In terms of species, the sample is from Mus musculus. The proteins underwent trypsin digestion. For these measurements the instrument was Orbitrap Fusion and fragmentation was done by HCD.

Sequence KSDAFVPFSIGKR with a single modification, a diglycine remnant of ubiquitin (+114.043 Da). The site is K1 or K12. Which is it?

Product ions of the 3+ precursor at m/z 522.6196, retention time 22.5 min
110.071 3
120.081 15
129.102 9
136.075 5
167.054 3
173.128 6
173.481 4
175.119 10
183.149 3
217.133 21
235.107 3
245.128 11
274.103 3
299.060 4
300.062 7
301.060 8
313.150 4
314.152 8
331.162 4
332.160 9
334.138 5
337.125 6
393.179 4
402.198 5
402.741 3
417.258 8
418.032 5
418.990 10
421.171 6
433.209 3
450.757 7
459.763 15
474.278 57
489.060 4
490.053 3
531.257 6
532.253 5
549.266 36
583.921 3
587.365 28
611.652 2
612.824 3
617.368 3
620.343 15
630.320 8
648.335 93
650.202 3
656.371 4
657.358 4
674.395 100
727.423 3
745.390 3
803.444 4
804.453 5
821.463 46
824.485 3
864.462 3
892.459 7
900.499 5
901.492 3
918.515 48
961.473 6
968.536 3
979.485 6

The site of modification is K12; the peptide is KSDAFVPFSIGK(gg)R. Ion evidence (y3 at 474.278, b6 at 648.335 and y5 at 674.395) fits K12, not K1.

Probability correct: 99%
Annotated peaks:
- y5, 674.395
- b6, 648.335
- y3, 474.278
- y7, 918.515
- y6, 821.463
- b5, 549.266
- y4, 587.365
- int. PF-CO, 217.133
- F immonium, 120.081
- y7++, 459.763
- a6, 620.343
- int. PF, 245.128
- y1, 175.119
- int. PFS, 332.160
- y2, 417.258
- b6-H2O, 630.320
- int. PFS-H2O, 314.152
- y7-H2O++, 450.757
- b8, 892.459
- b5-H2O, 531.257
- int. SDAF, 421.171
- b9-H2O, 961.473
- b9, 979.485
- b4, 402.198
- int. DAF, 334.138
- y7-H2O, 900.499
- b3, 331.162
- b3-H2O, 313.150
- int. DAFV, 433.209
- a8, 864.462
- int. SDA, 274.103
- y7-NH3, 901.492
- int. FS, 235.107
- b7, 745.390